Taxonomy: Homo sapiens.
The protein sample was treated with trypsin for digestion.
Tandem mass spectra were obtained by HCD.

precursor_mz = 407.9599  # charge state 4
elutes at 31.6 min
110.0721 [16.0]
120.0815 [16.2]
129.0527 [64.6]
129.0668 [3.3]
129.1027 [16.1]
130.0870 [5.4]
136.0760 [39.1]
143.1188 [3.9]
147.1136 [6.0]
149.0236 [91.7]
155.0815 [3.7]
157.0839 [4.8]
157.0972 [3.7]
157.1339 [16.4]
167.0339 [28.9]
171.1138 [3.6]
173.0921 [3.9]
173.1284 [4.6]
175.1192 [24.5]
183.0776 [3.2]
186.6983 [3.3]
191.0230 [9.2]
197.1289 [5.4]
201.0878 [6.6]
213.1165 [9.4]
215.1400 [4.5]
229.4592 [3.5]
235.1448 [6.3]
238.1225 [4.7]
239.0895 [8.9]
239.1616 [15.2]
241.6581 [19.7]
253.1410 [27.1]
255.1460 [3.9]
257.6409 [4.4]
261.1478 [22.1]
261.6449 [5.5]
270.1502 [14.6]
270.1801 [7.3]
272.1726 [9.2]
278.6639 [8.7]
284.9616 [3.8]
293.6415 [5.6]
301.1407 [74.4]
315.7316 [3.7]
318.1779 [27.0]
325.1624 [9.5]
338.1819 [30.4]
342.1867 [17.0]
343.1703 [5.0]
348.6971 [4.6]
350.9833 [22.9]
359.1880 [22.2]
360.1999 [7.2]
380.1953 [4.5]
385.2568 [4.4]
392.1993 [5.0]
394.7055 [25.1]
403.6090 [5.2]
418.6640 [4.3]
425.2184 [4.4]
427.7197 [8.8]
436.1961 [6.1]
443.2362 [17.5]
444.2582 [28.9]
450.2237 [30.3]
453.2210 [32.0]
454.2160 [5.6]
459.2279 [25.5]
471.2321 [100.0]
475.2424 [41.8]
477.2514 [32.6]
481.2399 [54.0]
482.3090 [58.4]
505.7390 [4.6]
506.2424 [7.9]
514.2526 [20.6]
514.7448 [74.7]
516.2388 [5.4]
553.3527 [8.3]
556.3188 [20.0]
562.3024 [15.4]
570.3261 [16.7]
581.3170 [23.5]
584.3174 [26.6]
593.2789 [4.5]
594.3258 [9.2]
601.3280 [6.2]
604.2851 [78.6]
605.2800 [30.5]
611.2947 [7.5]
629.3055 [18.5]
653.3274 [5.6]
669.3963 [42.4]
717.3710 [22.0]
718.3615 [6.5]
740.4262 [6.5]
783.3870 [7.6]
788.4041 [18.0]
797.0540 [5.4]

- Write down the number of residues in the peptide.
  A total of 13 residues.

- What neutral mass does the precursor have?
  1627.810 Da, which is the difference m/z − 1.00728 multiplied by 4.

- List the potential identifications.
  ERGQLQEAIEHYR [99%]

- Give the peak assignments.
  175.12 y1 | 338.18 y2 | 475.24 y3 | 238.12 y3++ | 604.29 y4 | 717.37 y5 | 359.19 y5++ | 788.40 y6 | 394.71 y6++ | 459.23 y7++ | 343.17 b3 | 471.23 b4 | 584.32 b5 | 293.64 y4-H2O++ | 450.22 y7-H2O++ | 514.25 y8-H2O++ | 514.74 y8-NH3++ | 325.16 b3-H2O | 453.22 b4-H2O | 443.24 a4 | 556.32 a5 | 342.19 int. RGQ | 380.20 int. IEH | 110.07 imm(H) | 136.08 imm(Y)